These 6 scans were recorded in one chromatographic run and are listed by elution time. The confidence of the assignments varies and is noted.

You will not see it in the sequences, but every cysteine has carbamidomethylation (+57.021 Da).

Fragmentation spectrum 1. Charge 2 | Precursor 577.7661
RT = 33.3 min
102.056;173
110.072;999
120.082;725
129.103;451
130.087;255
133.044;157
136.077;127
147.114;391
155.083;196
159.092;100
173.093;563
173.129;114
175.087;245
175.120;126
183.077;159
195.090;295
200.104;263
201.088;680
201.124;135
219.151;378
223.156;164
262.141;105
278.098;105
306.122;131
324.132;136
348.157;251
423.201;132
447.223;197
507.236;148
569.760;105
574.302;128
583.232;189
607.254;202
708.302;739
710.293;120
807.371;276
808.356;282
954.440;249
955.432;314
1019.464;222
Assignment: AQ[Deamidated]FVTCGQDK (99%)
Protein: Echinoderm microtubule-associated protein-like 2 (EML2, O95834)
Ions assigned:
120.082	imm(F)
129.103	y1-H2O
130.087	y1-NH3
133.044	imm(C(cam))
147.114	y1
173.093	a2
173.129	int VT-CO
183.077	b2-H2O
201.088	b2
201.124	int VT
262.141	y2
348.157	b3
447.223	b4
607.254	y5
708.302	b6
807.371	y7
954.440	y8

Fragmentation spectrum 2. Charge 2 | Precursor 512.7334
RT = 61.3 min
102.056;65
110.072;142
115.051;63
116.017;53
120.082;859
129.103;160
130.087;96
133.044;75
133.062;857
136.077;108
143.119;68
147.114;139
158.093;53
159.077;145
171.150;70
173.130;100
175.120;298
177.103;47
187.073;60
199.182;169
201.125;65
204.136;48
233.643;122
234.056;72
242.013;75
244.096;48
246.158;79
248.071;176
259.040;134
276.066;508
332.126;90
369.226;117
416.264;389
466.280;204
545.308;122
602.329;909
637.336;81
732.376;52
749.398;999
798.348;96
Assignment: N[Deamidated]CFGEGLAR (99%)
Ions assigned:
102.056	imm(E)
120.082	imm(F)
133.044	imm(C(cam))
158.093	y1-NH3
159.077	int GE-CO
175.120	y1
187.073	int GE
244.096	int GEG
246.158	y2
248.071	a2
259.040	b2-NH3
276.066	b2
416.264	y4
545.308	y5
602.329	y6
732.376	y7-NH3
749.398	y7

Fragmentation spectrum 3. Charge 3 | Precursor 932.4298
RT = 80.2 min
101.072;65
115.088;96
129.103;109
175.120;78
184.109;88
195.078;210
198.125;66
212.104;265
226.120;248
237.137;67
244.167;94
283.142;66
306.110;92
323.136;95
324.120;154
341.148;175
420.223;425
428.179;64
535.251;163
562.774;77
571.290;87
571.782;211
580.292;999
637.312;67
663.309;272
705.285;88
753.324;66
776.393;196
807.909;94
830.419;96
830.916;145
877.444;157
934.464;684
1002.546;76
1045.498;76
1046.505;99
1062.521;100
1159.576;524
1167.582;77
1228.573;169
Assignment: NPESNYCLKN[Deamidated]DVSNPQGTLQDGTSR (60%); NPESNYCLKNDVSN[Deamidated]PQGTLQDGTSR (30%); NPESN[Deamidated]YCLKNDVSNPQGTLQDGTSR (5%)
Same sequence; the site is what is uncertain.
Protein: Alcohol dehydrogenase 1A (ADH1A, P07327)
Ions assigned (first sequence):
101.072	imm(Q)
175.120	y1
184.109	a2
195.078	b2-NH3
198.125	int PQ-CO
212.104	b2
226.120	int PQ
283.142	int PQG
323.136	b3-H2O
324.120	b3-NH3
341.148	b3
420.223	y4
428.179	b4
535.251	y5
571.290	y11-H2O²⁺
571.782	y11-NH3²⁺
580.292	y11²⁺
637.312	y12²⁺
663.309	y6
705.285	b6
753.324	b13-NH3²⁺
776.393	y7
877.444	y8
934.464	y9
1045.498	y10-NH3
1046.505	y10-NH3 M+1
1062.521	y10
1159.576	y11

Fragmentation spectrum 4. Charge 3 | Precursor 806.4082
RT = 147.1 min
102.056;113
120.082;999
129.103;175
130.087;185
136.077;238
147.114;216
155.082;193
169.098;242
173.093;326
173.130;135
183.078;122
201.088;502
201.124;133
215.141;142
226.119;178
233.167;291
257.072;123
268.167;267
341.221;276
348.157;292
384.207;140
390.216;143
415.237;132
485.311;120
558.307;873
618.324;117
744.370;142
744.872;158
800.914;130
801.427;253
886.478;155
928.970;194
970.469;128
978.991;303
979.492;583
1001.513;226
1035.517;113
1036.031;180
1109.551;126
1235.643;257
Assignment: Q[Deamidated]AFITAQNHGYALDNTLPAGWK (90%)
Protein: Carbamoyl-phosphate synthase [ammonia], mitochondrial (CPS1, P31327)
Ions assigned:
102.056	a1
120.082	imm(F)
129.103	y1-H2O
130.087	y1-NH3
136.077	imm(Y)
147.114	y1
169.098	int PA
173.093	a2
183.078	b2-H2O
201.088	b2
215.141	int IT
226.119	int PAG
348.157	b3
390.216	y3
558.307	y5
886.478	y8
970.469	b18-NH3²⁺
978.991	b18²⁺
979.492	b18²⁺ M+1
1001.513	y9

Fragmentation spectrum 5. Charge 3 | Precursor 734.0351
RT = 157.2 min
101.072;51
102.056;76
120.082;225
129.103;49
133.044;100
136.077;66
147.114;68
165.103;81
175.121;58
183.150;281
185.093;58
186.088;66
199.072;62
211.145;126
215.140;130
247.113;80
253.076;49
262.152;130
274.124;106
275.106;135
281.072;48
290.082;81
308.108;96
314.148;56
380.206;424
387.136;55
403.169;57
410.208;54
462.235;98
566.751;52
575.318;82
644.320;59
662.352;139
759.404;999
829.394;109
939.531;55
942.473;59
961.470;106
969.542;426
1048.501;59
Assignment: LCLQQ[Deamidated]GQLCEPLPSLAESR (45%); LCLQ[Deamidated]QGQLCEPLPSLAESR (40%); LCLQQGQ[Deamidated]LCEPLPSLAESR (15%)
Same sequence; the site is what is uncertain.
Protein: Nicotinate phosphoribosyltransferase (NAPRT, Q6XQN6)
Ions assigned (first sequence):
101.072	imm(Q)
102.056	imm(E)
133.044	imm(C(cam))
175.121	y1
183.150	int PL-CO
185.093	int PS
186.088	int GQ
211.145	int PL
262.152	y2
274.124	b2
290.082	int CE
380.206	y7²⁺
387.136	int CEP
403.169	int LCE
462.235	y4
575.318	y5
662.352	y6
759.404	y7
829.394	b7
942.473	b8
969.542	y9

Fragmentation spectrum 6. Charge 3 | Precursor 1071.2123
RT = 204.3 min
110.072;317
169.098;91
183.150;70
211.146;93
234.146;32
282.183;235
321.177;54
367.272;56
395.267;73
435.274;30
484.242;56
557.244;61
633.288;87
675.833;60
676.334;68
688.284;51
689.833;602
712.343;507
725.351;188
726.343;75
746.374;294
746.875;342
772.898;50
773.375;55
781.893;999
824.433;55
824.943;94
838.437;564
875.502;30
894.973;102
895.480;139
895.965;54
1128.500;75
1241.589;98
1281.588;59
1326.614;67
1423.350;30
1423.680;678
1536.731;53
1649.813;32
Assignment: IPAICDMPTELHIALLPPSQ[Deamidated]NSNTLYSSK (35%); IPAICDMPTELHIALLPPSQN[Deamidated]SNTLYSSK (35%); IPAICDMPTELHIALLPPSQNSN[Deamidated]TLYSSK (30%)
Same sequence; the site is what is uncertain.
Protein: Aldehyde oxidase (AOX1, Q06278)
Ions assigned (first sequence):
110.072	imm(H)
169.098	int PA
183.150	a2
211.146	b2
234.146	y2
282.183	b3
321.177	y3
367.272	a4
395.267	b4
435.274	int LHIA
484.242	y4
557.244	int PAICD
688.284	int PAICDM
689.833	b12²⁺
712.343	y13²⁺
746.374	b13²⁺
746.875	b13²⁺ M+1
772.898	b14-H2O²⁺
781.893	b14²⁺
838.437	b15²⁺
894.973	b16²⁺
895.480	b16²⁺ M+1
1128.500	b10
1241.589	b11
1326.614	y12
1423.680	y13

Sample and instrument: Taxonomy: Homo sapiens. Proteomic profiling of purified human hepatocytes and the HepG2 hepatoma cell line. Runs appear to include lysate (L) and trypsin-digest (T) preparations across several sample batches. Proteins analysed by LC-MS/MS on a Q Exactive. Sample conditions: method: Q Exactive, LC-MS/MS. Proteins were subjected to digestion with trypsin. Precursors were fragmented using HCD.